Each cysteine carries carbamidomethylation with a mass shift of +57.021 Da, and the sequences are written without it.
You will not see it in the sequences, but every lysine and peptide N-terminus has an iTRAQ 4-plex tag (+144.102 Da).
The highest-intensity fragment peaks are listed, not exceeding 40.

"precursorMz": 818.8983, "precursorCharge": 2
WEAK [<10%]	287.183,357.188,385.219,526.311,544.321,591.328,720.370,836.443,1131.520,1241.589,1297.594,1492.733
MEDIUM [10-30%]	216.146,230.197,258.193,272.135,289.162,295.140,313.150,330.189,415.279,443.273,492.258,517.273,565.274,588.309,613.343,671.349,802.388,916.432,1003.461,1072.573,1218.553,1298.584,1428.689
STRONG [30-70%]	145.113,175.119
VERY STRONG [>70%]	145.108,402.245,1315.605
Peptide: LPSQSNM[+15.9949]MADINR (prob. 0.60) / LPSQSNMM[+15.9949]ADINR (prob. 0.40)
The site of the modification is ambiguous.
Protein: Flavin-containing monooxygenase (Gm4846, B2RWH8) | Measured neutral mass: 1635.782 Da
Annotation for the leading candidate:
| m/z | ion |
|---|---|
| 145.108 | cleaved tag |
| 175.119 | y1 |
| 230.197 | a1 |
| 258.193 | b1 |
| 272.135 | y2-NH3 |
| 289.162 | y2 |
| 295.140 | internal PSQ-H2O |
| 313.150 | internal PSQ |
| 385.219 | y3-NH3 |
| 402.245 | y3 |
| 517.273 | y4 |
| 588.309 | y5 |
| 802.388 | y7-CH4SO |
| 916.432 | y8-CH4SO |
| 1003.461 | y9-CH4SO |
| 1131.520 | y10-CH4SO |
| 1218.553 | y11-CH4SO |
| 1315.605 | y12-CH4SO |

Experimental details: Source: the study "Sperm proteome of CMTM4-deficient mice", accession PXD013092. The sample is from Mus musculus. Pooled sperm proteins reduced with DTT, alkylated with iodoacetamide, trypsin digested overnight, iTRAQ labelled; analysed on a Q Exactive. The sample: material: sperm; itraq mix: Cmtm4 knockout and wild type. The protease here was trypsin. What were the spectra measured on? Q Exactive.